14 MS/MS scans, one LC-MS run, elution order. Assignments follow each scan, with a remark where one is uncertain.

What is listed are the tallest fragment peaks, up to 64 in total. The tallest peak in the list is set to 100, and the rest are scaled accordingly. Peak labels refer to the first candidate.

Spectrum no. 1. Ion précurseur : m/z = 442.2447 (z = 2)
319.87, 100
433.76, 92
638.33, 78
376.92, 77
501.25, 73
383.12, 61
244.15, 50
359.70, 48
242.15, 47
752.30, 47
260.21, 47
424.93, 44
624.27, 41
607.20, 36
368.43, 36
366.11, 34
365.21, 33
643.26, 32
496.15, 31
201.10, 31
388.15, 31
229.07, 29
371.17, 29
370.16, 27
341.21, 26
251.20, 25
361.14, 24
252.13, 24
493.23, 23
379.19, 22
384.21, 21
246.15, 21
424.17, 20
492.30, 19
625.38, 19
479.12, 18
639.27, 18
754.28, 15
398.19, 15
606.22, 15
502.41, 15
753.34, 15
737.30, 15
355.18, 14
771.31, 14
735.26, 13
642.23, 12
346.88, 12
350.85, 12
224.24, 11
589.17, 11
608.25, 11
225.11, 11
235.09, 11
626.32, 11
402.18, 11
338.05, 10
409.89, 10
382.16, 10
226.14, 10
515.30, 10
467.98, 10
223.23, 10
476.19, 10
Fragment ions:
* 319.87 = y5++
* 638.33 = y5
* 376.92 = y6++
* 501.25 = y4
* 383.12 = b3
* 242.15 = y2-H2O
* 752.30 = y6
* 260.21 = y2
* 624.27 = b5
* 496.15 = b4
* 388.15 = y3
* 229.07 = b2-NH3
* 371.17 = y3-NH3
* 370.16 = y3-H2O
* 251.20 = y4++
* 384.21 = b3 iso1
* 246.15 = b2
* 625.38 = b5 iso1
* 479.12 = b4-NH3
* 639.27 = y5 iso1
* 606.22 = b5-H2O
* 502.41 = y4 iso1
* 753.34 = y6 iso1
* 737.30 = b6
* 355.18 = a3
Hits:
1. MNHLQLK - high
Mods: none; Source protein: Probable nicotinate-nucleotide pyrophosphorylase [carboxylating] (nadC, P39666); Residues: 1-7; Organism: Bacillus subtilis; Neutral mass: 882.475 Da; Order taken from the database: none

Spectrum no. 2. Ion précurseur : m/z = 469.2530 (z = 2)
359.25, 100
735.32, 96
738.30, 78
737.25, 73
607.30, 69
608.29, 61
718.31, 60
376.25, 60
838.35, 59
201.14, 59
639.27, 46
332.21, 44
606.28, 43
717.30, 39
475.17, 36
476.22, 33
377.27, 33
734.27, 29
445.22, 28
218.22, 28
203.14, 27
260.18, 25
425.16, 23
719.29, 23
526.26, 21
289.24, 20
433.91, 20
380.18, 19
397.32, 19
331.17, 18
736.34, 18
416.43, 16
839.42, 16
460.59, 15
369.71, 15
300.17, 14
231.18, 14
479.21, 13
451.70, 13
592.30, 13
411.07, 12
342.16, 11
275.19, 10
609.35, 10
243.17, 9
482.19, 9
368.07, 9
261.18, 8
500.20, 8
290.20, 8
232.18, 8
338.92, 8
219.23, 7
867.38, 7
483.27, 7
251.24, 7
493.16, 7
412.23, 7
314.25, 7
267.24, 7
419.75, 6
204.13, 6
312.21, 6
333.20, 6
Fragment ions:
* 737.25 = y7
* 608.29 = y6
* 838.35 = y8
* 201.14 = b2
* 332.21 = y4
* 606.28 = b5
* 475.17 = b4-H2O
* 445.22 = y5
* 218.22 = y2
* 839.42 = y8 iso1
* 275.19 = y3
* 609.35 = y6 iso1
* 493.16 = b4
* 314.25 = y4-H2O
* 419.75 = y8++
* 312.21 = b3-H2O
Hits:
1. VTEYLGGAK - high
Mods: none; Source protein: Tryptophan synthase beta chain (trpB, P07600); Residues: 67-75; Organism: Bacillus subtilis; Neutral mass: 936.491 Da; Order taken from the database: A8-K9

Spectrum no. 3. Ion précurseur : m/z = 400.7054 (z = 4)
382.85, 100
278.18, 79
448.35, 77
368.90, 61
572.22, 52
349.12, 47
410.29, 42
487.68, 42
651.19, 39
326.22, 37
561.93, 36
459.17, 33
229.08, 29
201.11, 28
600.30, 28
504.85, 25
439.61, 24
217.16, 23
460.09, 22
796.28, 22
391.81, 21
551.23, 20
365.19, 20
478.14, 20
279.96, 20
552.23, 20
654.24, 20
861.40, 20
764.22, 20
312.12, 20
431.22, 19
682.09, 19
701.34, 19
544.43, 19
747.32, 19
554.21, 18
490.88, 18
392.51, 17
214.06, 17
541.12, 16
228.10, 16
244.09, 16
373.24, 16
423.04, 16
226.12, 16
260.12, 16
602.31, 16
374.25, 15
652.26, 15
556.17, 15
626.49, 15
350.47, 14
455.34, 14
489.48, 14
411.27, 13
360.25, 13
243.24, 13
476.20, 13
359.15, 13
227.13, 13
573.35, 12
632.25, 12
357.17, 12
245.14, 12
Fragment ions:
* 382.85 = b7++
* 278.18 = y2
* 448.35 = b8++
* 349.12 = y3
* 651.19 = b6
* 326.22 = b6++
* 561.93 = b10++
* 504.85 = b9++
* 478.14 = y4
* 764.22 = b7
* 214.06 = b2
* 260.12 = y2-H2O
* 652.26 = b6 iso1
* 626.49 = b11++
Hits:
1. VNKGDHLMINEAMK - high
Mods: none; Source protein: Pyruvate carboxylase (pyc, Q9KWU4); Residues: 1099-1112; Organism: Bacillus subtilis; Neutral mass: 1598.792 Da; Order taken from the database: V1-N2, K3-H6, M13-K14

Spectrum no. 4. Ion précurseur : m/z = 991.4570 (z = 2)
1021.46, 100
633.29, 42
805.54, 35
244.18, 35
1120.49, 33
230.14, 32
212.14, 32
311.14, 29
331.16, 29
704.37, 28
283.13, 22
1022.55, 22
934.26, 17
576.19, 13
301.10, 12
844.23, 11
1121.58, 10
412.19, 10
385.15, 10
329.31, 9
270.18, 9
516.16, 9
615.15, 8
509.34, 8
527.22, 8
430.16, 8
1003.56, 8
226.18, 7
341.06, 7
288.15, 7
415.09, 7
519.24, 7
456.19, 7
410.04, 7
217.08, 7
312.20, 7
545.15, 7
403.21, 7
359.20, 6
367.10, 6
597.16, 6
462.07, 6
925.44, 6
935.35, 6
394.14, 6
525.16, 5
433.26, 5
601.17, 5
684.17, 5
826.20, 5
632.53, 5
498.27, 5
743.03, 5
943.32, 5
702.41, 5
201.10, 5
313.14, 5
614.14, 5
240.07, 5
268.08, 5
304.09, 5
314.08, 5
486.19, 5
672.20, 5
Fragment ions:
* 1021.46 = y11
* 633.29 = y7
* 805.54 = y9
* 244.18 = y2
* 1120.49 = y12
* 230.14 = b3
* 212.14 = b3-H2O
* 311.14 = b4-H2O
* 331.16 = y3
* 704.37 = y8
* 1022.55 = y11 iso1
* 934.26 = y10
* 576.19 = y6
* 301.10 = a4
* 844.23 = b9-H2O
* 1121.58 = y12 iso1
* 412.19 = b5-H2O
* 329.31 = b4
* 527.22 = b6-H2O
* 430.16 = b5
* 226.18 = y2-H2O
* 519.24 = y5
* 545.15 = b6
* 935.35 = y10 iso1
Hits:
1. AASVTDSETVSETAGGGMSPK - high
Mods: none; Source protein: Teichuronic acid biosynthesis protein TuaF (tuaF, O32269); Residues: 178-198; Organism: Bacillus subtilis; Neutral mass: 1980.899 Da; Order taken from the database: A1-S3, S7-T9, G17-M18, P20-K21

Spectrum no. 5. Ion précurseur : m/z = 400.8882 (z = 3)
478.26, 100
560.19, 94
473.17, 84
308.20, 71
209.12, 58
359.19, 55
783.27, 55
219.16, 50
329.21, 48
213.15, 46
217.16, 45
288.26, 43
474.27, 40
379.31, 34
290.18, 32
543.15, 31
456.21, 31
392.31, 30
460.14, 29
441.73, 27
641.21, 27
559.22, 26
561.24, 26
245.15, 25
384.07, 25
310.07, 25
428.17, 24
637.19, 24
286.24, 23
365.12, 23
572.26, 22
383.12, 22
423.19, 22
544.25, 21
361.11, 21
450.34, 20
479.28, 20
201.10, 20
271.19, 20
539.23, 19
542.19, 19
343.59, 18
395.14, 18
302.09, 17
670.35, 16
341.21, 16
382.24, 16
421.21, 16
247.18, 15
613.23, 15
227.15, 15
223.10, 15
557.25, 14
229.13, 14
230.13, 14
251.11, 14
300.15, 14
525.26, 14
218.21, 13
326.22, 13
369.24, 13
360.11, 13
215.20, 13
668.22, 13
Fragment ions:
* 478.26 = b5
* 560.19 = y5
* 473.17 = y4
* 308.20 = b3
* 209.12 = b2
* 359.19 = y3
* 288.26 = y2
* 290.18 = b3-H2O
* 641.21 = b6
* 561.24 = y5 iso1
* 479.28 = b5 iso1
* 395.14 = precursor-H2O+++
* 341.21 = y3-H2O
* 421.21 = b4
* 360.11 = y3 iso1
Hits:
1. HAVLGYSNALR - high
Mods: none; Source protein: Uncharacterized oxidoreductase YqjQ (yqjQ, P54554); Residues: 157-167; Organism: Bacillus subtilis; Neutral mass: 1199.643 Da; Order taken from the database: H1-A2, L10-R11

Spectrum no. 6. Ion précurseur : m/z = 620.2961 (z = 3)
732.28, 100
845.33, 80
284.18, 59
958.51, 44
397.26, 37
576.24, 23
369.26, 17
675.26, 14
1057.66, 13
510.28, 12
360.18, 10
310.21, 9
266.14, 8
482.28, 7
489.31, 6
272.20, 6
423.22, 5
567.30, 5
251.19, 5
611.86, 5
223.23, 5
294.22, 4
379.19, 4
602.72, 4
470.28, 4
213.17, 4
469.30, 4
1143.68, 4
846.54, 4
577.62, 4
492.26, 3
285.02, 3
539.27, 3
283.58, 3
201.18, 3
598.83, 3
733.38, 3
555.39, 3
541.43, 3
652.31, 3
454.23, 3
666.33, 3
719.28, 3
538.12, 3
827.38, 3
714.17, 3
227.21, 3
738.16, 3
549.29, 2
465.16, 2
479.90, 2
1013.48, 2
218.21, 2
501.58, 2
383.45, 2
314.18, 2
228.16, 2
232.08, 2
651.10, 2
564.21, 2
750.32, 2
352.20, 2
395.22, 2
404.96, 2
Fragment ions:
* 294.22 = y2
* 555.39 = b8++
* 538.12 = y4
* 827.38 = b6-NH3
* 750.32 = y6
* 395.22 = a3
Hits:
1. KFM(ox)EYEQHVIDEFK - fairly high
Mods: oxidation on M3; Source protein: Antilisterial bacteriocin subtilosin biosynthesis protein AlbA (albA, P71011); Residues: 315-328; Organism: Bacillus subtilis; Neutral mass: 1857.866 Da; Order taken from the database: K1-H8, V9-I10, D11-E12, F13-K14

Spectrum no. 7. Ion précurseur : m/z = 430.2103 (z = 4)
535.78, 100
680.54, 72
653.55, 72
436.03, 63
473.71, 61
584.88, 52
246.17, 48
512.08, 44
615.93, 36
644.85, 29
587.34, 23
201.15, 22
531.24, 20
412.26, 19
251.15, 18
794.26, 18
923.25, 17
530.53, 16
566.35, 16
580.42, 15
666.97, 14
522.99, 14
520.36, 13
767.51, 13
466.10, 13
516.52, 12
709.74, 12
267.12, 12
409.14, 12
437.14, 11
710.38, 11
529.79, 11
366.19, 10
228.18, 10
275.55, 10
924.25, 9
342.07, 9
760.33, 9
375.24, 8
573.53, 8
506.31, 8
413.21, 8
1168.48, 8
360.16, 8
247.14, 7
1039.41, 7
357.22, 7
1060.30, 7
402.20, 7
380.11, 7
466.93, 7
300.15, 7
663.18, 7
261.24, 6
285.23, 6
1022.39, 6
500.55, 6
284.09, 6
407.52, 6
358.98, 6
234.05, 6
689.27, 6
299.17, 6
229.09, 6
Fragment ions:
* 535.78 = y13+++
* 653.55 = y10++
* 436.03 = y10+++
* 473.71 = y11+++
* 584.88 = y9++
* 246.17 = y2
* 512.08 = y12+++
* 587.34 = y5-H2O
* 520.36 = y8++
* 767.51 = y12++
* 709.74 = y11++
* 228.18 = y2-H2O
* 275.55 = b5++
* 375.24 = y3
* 1168.48 = y9
* 1039.41 = y8
* 357.22 = y3-H2O
* 300.15 = b3
* 1022.39 = y8-NH3
Hits:
1. LADLHEMFRDDEVK - high
Mods: none; Source protein: Probable murein peptide carboxypeptidase (ykfA, O34851); Residues: 69-82; Organism: Bacillus subtilis; Neutral mass: 1716.812 Da; Order taken from the database: M7-D11, V13-K14

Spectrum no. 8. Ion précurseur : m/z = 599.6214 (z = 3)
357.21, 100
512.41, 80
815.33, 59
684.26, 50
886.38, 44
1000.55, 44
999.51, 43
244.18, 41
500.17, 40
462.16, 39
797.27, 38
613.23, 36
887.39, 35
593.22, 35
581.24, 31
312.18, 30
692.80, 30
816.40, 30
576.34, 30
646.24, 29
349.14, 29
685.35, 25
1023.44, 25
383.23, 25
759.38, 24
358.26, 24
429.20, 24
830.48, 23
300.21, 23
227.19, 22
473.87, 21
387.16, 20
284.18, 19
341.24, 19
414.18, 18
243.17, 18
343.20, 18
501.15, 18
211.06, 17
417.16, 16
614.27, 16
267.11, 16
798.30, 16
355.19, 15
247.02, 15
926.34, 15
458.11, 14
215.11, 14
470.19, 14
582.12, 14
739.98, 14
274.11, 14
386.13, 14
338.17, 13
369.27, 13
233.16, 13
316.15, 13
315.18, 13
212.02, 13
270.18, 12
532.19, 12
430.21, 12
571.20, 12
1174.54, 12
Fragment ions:
* 512.41 = y9++
* 462.16 = y4
* 797.27 = y7
* 593.22 = y5
* 576.34 = y11++
* 646.24 = b7
* 349.14 = y3
* 1023.44 = y9
* 759.38 = b16-H2O++
* 414.18 = b5-H2O
* 798.30 = y7 iso1
* 926.34 = y8
Hits:
1. GSSEALTGAPEGFMISSR - fairly high
Mods: none; Source protein: Uncharacterized ABC transporter extracellular-binding protein YurO (yurO, O32156); Residues: 297-314; Organism: Bacillus subtilis; Neutral mass: 1795.842 Da; Order taken from the database: G1-T7, G8-A9, G12-F13, S16-R18

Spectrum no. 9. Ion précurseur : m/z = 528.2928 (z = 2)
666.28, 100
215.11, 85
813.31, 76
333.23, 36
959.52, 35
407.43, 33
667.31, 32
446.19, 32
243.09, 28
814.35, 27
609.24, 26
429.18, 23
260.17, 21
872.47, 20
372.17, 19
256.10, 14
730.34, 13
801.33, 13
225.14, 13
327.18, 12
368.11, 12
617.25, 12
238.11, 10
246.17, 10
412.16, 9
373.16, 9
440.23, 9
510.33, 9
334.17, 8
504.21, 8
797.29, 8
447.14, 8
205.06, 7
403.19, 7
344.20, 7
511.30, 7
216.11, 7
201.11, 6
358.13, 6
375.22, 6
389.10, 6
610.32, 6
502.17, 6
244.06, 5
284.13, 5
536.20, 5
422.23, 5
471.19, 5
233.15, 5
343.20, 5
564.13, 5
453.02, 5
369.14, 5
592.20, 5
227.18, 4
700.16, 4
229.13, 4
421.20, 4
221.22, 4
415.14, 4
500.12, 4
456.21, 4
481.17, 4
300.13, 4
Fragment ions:
* 666.28 = y6
* 215.11 = a2
* 813.31 = y7
* 333.23 = y3
* 407.43 = y7++
* 667.31 = y6 iso1
* 446.19 = y4
* 243.09 = b2
* 814.35 = y7 iso1
* 609.24 = y5
* 429.18 = y4-NH3 or b4-H2O
* 372.17 = b3-H2O
* 225.14 = b2-H2O
* 246.17 = y2
* 447.14 = b4
* 229.13 = y2-NH3
Hits:
1. ELFGYISVK - high
Mods: none; Source protein: Plipastatin synthase subunit C (ppsC, P39847); Residues: 1938-1946; Organism: Bacillus subtilis; Neutral mass: 1054.571 Da; Order taken from the database: E1-L2, V8-K9

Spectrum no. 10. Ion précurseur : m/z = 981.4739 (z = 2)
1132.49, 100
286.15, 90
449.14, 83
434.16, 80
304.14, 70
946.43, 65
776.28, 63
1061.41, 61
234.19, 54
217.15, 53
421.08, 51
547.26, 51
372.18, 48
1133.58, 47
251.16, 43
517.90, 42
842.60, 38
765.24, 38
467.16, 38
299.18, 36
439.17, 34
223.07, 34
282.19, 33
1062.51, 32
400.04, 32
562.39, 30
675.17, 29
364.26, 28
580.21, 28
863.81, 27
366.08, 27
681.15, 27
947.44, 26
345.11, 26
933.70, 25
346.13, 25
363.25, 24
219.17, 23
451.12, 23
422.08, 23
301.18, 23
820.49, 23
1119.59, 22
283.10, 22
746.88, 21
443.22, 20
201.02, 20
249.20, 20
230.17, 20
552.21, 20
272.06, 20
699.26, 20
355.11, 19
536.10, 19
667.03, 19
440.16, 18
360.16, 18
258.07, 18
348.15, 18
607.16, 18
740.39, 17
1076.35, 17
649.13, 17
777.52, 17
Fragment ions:
* 1132.49 = y11
* 286.15 = b3-H2O
* 449.14 = b4-H2O
* 434.16 = y4
* 304.14 = b3
* 946.43 = y9
* 776.28 = y7
* 1061.41 = y10
* 234.19 = y2
* 217.15 = b2
* 547.26 = y5
* 1133.58 = y11 iso1
* 467.16 = b4
* 1062.51 = y10 iso1
* 675.17 = y6
* 580.21 = b5
* 947.44 = y9 iso1
* 345.11 = y3-H2O
* 363.25 = y3
* 552.21 = a5
* 667.03 = b6
* 649.13 = b6-H2O
Hits:
1. TDSYLSYADGLTQIAESK - high
Mods: none; Source protein: Plipastatin synthase subunit A (ppsA, P39845); Residues: 2264-2281; Organism: Bacillus subtilis; Neutral mass: 1960.933 Da; Order taken from the database: T1-D2, G10-L11, S17-K18

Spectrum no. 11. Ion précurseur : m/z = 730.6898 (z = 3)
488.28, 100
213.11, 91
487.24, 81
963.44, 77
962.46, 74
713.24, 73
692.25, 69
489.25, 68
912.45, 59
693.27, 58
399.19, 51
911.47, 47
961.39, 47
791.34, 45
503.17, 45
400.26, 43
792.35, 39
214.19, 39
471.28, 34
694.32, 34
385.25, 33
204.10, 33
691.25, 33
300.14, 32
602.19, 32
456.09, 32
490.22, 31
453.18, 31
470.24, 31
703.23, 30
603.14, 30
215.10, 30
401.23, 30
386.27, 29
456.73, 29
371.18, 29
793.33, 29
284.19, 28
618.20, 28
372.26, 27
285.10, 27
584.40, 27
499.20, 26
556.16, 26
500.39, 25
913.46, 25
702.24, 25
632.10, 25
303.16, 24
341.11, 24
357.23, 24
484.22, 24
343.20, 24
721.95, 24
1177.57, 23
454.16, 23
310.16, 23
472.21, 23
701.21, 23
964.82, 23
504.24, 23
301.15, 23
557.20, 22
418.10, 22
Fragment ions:
* 503.17 = y4
* 584.40 = b10-H2O++
* 721.95 = b13-H2O++
Hits:
1. SQEEENINQIFGAINPQMK - low
Neutral mass: 2189.048 Da

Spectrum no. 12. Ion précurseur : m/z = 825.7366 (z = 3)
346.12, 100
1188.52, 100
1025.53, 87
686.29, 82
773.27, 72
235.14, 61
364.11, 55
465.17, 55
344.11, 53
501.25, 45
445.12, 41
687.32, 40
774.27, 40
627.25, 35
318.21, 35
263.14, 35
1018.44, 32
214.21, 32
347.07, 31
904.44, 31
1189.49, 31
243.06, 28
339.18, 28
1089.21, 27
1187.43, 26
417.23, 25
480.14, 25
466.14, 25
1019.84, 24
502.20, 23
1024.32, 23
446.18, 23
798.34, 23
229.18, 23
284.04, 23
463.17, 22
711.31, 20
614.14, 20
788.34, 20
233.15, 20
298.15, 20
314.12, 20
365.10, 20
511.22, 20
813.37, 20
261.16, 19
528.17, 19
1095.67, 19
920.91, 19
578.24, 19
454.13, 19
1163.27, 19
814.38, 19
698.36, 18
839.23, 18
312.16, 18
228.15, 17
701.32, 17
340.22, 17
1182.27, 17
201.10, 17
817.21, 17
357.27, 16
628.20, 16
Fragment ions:
* 686.29 = y6
* 773.27 = y7
* 687.32 = y6 iso1
* 774.27 = y7 iso1
* 627.25 = b6
* 1018.44 = y9
* 904.44 = y8
* 339.18 = a4
* 1187.43 = y10-NH3
* 417.23 = y3
* 711.31 = y12++
* 628.20 = b6 iso1
Hits:
1. AVPVFIDSEPDTWNMSPTALER - fairly high
Mods: none; Source protein: Putative pyridoxal phosphate-dependent aminotransferase EpsN (epsN, Q795J3); Residues: 96-117; Organism: Bacillus subtilis; Neutral mass: 2474.188 Da; Order taken from the database: A1-I6, D7-P10, D11-W13, P17-A19, L20-R22

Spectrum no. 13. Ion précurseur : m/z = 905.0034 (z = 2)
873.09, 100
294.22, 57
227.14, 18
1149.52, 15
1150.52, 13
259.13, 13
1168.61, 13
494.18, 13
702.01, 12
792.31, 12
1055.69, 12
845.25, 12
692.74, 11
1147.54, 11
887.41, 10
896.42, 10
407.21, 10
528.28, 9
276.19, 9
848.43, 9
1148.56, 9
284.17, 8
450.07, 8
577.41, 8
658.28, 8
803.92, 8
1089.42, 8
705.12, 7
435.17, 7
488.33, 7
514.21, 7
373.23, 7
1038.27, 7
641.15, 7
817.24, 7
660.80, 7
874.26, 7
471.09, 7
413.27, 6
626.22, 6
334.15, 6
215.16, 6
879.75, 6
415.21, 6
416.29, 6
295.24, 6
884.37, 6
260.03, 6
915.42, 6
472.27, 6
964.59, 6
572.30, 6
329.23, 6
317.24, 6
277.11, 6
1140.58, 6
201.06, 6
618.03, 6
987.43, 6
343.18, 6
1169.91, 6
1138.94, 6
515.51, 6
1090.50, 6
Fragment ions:
* 294.22 = y2
* 227.14 = b2
* 1168.61 = b10
* 494.18 = y4
* 702.01 = b12++
* 1055.69 = b9
* 407.21 = y3
* 528.28 = b9++
* 276.19 = y2-H2O
* 848.43 = y14++
* 284.17 = b3
* 641.15 = y5
* 413.27 = b4
* 964.59 = y8
Hits:
1. LLGEFERPLLM(ox)SIFK - high
Mods: oxidation on M11; Source protein: 2,3-diketo-5-methylthiopentyl-1-phosphate enolase (mtnW, O31666); Residues: 127-141; Organism: Bacillus subtilis; Neutral mass: 1807.992 Da; Order taken from the database: F5-R7, P8-L9, F14-K15

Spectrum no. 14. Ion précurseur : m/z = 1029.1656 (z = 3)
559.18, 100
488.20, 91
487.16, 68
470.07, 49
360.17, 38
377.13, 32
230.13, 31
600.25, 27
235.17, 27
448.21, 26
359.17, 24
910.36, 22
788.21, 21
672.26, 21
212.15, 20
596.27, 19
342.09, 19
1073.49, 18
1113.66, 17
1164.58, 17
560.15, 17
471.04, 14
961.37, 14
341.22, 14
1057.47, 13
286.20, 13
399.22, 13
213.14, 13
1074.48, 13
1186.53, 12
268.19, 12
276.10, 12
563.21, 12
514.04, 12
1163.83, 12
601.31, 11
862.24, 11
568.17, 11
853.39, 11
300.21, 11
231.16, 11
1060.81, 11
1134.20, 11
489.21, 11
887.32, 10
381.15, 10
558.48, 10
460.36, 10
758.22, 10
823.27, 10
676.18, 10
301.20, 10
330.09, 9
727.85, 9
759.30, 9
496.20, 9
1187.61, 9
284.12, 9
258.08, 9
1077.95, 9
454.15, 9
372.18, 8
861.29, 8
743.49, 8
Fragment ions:
* 559.18 = b5
* 488.20 = b4
* 470.07 = b4-H2O
* 360.17 = b3
* 377.13 = y3
* 448.21 = y4
* 359.17 = y3-H2O
* 910.36 = y8
* 672.26 = b6
* 342.09 = b3-H2O
* 1113.66 = y20++
* 560.15 = b5 iso1
* 471.04 = b4-H2O iso1
* 1057.47 = y9
* 276.10 = y2
* 563.21 = y5
* 489.21 = b4 iso1
* 823.27 = y7
* 676.18 = y6
* 258.08 = y2-H2O
* 1077.95 = y19++
Hits:
1. (pyro)-QFTQALSTAAQHPHMPIADFSFLDATEK - high
Mods: cyclisation to pyroglutamate on the N-terminus; Source protein: Plipastatin synthase subunit E (ppsE, O31827); Residues: 431-458; Organism: Bacillus subtilis; Neutral mass: 3084.475 Da; Order taken from the database: Q1-T3, S7-T8, A10-D19, E27-K28

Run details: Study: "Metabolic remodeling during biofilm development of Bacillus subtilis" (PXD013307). The specimen is from Bacillus subtilis subsp. subtilis NCIB 3610 = ATCC 6051 = DSM 10. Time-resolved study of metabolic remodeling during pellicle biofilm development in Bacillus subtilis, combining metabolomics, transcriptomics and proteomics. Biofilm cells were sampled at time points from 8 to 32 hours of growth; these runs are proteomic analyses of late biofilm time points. The sample: strain: NCIB 3610; material: pellicle biofilm cells; time: 32 h. Protease: trypsin. The experiment used HCD for fragmentation. Expect fragment mass errors of up to 0.5 m/z.